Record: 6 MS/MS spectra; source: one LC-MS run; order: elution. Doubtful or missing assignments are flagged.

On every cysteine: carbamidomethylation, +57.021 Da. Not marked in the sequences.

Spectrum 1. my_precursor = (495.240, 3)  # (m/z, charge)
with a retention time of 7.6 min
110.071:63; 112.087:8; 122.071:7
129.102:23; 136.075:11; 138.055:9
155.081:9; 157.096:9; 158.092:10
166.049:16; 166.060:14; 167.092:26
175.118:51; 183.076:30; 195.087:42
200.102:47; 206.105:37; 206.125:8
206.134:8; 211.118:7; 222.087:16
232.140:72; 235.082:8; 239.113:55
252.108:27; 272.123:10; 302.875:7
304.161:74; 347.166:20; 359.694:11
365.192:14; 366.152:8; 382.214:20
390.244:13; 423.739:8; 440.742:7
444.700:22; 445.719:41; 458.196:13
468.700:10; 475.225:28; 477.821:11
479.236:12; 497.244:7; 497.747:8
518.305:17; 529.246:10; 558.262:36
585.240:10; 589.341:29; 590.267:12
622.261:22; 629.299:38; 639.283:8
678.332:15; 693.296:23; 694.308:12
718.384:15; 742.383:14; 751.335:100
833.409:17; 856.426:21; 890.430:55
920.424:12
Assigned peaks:
y2: 232.140
immonium H: 110.071
y1: 175.118
b2: 200.102
y6-CH4SO: 629.299
y5-CH4SO: 558.262
b2-NH3: 183.076
y4: 475.225
y6: 693.296
y5: 622.261
y8-CH4SO: 856.426
y3: 347.166
b6: 678.332
internal INH: 365.192
y7-CH4SO: 742.383
y4-NH3: 458.196
y8: 920.424
internal INHN: 479.236
y9(2+): 529.246
y1-NH3: 158.092
internal NHN: 366.152
y9-CH4SO(2+) iso1: 497.747
immonium R-NH3: 112.087
y9-CH4SO(2+): 497.244
Matches:
#1 AQINHNIAM[Oxidation]QN[Deamidated]GR [very strong, 99%]
Formula: C59H98N22O21S | Intensity explained: 41% | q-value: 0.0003 | Organism: Mus musculus

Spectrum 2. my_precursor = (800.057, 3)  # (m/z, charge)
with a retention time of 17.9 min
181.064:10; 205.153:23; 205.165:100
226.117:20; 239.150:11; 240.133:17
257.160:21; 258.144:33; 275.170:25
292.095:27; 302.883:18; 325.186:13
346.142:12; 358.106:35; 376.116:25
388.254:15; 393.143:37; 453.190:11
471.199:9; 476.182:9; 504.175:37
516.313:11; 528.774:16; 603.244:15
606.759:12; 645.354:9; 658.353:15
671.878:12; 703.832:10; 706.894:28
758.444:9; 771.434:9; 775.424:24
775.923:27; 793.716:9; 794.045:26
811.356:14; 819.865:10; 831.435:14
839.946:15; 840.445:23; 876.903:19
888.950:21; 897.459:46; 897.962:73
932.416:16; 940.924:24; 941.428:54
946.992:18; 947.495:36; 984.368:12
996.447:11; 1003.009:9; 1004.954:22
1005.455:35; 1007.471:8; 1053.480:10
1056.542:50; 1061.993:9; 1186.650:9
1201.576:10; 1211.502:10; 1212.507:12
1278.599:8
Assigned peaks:
y15(2+): 897.962
y16(2+): 947.495
y2-NH3: 258.144
y13(2+): 775.923
p-H2O(3+): 794.045
y2: 275.170
y14(2+): 840.445
y2-H2O: 257.160
y15-H2O(2+): 888.950
y3: 388.254
y14-H2O(2+): 831.435
y11(2+): 671.878
y4: 516.313
b18-H2O(2+): 1053.480
y5: 645.354
y6: 758.444
y17-NH3(2+): 1003.009
y10: 1186.650
Matches:
#1 QTM[Oxidation]QVDEHARPQ[Deamidated]TTLEQLQK [strong, 85%]
#2 something else [very weak, 15%]
Formula: C99H164N30O37S | Intensity explained: 29% | Organism: Mus musculus

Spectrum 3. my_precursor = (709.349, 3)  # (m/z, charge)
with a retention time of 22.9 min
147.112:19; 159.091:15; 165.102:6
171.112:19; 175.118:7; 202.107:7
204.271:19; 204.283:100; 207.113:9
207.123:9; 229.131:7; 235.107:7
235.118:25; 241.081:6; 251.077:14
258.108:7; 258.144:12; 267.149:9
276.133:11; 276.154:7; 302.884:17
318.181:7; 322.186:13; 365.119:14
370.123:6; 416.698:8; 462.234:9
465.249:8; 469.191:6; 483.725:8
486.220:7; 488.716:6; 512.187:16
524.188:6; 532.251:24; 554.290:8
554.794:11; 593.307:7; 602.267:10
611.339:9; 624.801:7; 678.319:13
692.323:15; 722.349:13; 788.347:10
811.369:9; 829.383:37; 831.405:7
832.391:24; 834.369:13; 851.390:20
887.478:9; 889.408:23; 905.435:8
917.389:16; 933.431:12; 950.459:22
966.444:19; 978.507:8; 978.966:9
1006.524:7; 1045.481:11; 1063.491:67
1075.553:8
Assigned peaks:
y8: 1063.491
y6: 829.383
internal PH: 235.118
y8(2+): 532.251
b7: 950.459
b6: 851.390
b1: 171.112
y1: 147.112
y7: 966.444
y5: 692.323
immonium W: 159.091
b5: 722.349
b6-NH3: 834.369
y2-H2O: 258.144
b7-NH3: 933.431
internal FQ: 276.133
y8-H2O: 1045.481
internal PHHTE: 602.267
internal PHHTEW: 788.347
y3: 462.234
y6-H2O: 811.369
internal PH-CO: 207.123
b3: 465.249
y7(2+): 483.725
b2: 318.181
internal QEEV: 486.220
internal QE: 258.108
y2: 276.154
y13(2+): 831.405
b4: 593.307
Matches:
#1 [Acetyl]-KFFQEEVIPHHTEWEK [strong, 90%]
Formula: C100H140N24O28 | Intensity explained: 51% | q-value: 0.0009 | Organism: Mus musculus

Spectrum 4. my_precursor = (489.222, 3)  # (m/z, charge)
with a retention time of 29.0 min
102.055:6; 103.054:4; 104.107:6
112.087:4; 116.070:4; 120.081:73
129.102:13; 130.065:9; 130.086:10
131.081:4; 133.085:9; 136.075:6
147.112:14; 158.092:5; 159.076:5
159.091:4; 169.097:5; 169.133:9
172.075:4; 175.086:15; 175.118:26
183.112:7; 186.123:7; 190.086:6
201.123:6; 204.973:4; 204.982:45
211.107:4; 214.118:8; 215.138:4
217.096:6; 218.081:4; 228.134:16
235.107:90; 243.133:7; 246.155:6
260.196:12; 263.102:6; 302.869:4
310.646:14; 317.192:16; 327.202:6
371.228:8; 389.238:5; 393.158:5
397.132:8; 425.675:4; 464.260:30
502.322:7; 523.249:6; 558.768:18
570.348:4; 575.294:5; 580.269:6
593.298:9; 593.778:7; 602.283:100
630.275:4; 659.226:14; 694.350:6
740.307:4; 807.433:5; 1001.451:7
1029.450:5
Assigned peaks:
y11(2+): 602.283
a2: 235.107
immonium F: 120.081
y4: 464.260
y1: 175.118
y10(2+): 558.768
y3: 317.192
b6: 659.226
y5: 593.298
internal SATD[Cation:Na]: 397.132
y9(2+): 523.249
b2: 263.102
immonium E: 102.055
y6: 694.350
y2: 246.155
y1-NH3: 158.092
internal SA: 159.076
y7: 807.433
y5-H2O: 575.294
internal LT: 215.138
immonium R-NH3: 112.087
internal SA-CO: 131.081
Matches:
#1 DFSATDLTEFAAR, carrying a sodium ion in place of a proton (+21.982 Da) at an undetermined site [strong, 90%]
Organism: Mus musculus

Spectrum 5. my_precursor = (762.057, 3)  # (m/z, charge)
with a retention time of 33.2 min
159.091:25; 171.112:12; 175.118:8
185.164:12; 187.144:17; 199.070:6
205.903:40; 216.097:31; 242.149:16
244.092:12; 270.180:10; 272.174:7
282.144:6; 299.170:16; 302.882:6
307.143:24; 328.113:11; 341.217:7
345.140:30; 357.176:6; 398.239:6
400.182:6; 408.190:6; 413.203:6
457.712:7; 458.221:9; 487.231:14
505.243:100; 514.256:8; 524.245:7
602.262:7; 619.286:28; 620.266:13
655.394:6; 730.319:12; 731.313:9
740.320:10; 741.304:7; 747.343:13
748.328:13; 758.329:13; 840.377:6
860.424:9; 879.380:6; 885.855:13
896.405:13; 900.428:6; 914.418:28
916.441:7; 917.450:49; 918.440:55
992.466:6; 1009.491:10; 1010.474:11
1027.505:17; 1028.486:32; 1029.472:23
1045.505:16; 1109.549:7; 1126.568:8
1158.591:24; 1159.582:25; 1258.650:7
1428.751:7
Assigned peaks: none made
Matches: no peptide assigned

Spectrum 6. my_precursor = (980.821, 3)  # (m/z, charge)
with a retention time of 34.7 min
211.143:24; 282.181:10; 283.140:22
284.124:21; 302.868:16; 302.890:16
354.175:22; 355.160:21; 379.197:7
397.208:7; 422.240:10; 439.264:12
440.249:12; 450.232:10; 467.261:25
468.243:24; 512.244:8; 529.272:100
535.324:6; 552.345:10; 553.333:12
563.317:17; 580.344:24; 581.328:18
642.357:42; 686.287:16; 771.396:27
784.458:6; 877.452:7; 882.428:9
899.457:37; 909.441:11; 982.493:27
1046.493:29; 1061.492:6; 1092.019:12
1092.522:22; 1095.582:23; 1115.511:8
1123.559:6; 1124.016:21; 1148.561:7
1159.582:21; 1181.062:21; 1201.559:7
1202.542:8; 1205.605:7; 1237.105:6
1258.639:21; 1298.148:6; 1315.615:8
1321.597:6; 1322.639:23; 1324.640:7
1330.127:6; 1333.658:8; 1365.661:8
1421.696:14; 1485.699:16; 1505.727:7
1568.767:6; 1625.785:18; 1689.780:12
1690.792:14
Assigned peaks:
y4: 529.272
y5: 642.357
y7: 899.457
y8: 1046.493
y6: 771.396
y8-CH4SO: 982.493
b5: 468.243
b2: 211.143
y9-CH4SO: 1095.582
y10: 1322.639
y18-CH4SO(2+) iso1: 1092.522
y18(2+): 1124.016
y10-CH4SO: 1258.639
y9: 1159.582
internal PQE: 355.160
internal PAN[Deamidated]: 284.124
b6: 581.328
y13-CH4SO: 1625.785
b6-H2O: 563.317
y11: 1485.699
y11-CH4SO: 1421.696
y13 iso1: 1690.792
y18-CH4SO(2+): 1092.019
a6: 553.333
y13: 1689.780
a5: 440.249
y14(2+): 909.441
y7(2+): 450.232
b3: 282.181
y7-NH3: 882.428
y23-CH4SO(2+): 1333.658
y18-NH3(2+): 1115.511
y4-NH3: 512.244
y23(2+): 1365.661
b4-H2O: 379.197
b4: 397.208
y14-CH4SO(2+): 877.452
y20(2+): 1237.105
b11: 1123.559
y12-CH4SO: 1568.767
y22(2+): 1330.127
Matches:
#1 LPAN[Deamidated]ALLGEENKGFYYLM[Oxidation]QELPQER [very strong, 98%]
Formula: C132H202N32O42S | Intensity explained: 73% | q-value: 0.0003 | Organism: Mus musculus

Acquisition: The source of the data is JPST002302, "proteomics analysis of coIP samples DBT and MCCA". The sample material stems from Mus musculus. Proteins were proteolysed with trypsin. Instrument = Q Exactive; fragmentation = HCD.